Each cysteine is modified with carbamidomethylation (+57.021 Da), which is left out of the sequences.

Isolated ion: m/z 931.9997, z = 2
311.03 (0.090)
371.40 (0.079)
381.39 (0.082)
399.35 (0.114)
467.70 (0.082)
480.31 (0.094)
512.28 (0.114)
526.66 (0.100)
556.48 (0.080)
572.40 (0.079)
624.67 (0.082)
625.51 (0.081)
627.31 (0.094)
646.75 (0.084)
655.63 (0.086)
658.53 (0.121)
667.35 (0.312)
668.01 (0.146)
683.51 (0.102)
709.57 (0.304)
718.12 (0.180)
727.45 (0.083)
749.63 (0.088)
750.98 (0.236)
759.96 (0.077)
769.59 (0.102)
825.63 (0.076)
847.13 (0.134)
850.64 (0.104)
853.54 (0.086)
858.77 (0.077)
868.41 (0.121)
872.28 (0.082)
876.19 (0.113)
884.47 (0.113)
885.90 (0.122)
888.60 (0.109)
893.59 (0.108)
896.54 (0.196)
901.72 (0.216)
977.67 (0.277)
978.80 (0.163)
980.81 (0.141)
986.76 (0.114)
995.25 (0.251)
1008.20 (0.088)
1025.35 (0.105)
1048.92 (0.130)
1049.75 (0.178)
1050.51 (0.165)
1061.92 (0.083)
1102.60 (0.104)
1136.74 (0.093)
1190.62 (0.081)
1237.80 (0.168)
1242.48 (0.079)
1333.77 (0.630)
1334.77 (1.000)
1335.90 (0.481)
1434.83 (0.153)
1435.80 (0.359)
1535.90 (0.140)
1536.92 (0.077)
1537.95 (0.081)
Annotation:
371.40 → y3-H2O
667.35 → y13 2+
718.12 → y14 2+
977.67 → y9
978.80 → y9 M+1
1333.77 → y13
1434.83 → y14
1535.90 → y15
1536.92 → y15 M+1
Plausible peptides:
1. TLLTTPTSATTESGIEIK [highly likely]
PTMs: none
Intensity explained: 20%
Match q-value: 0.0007
Protein: Protein timeless (tim, P49021)
Order not fixed by the main ion series: T1-L3, P6-A9, T10-K18

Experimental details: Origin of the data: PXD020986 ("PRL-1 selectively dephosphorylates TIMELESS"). The sample is from Drosophila melanogaster. tagged TIM or PER with kinases, plus PRL-1 or PRL-1 dsRNA. The peptides come from proteins digested with trypsin. The measurements used LTQ Orbitrap Elite as the mass spectrometer and CID for fragmentation. Low-resolution MS/MS; allow 0.5 m/z on fragment masses.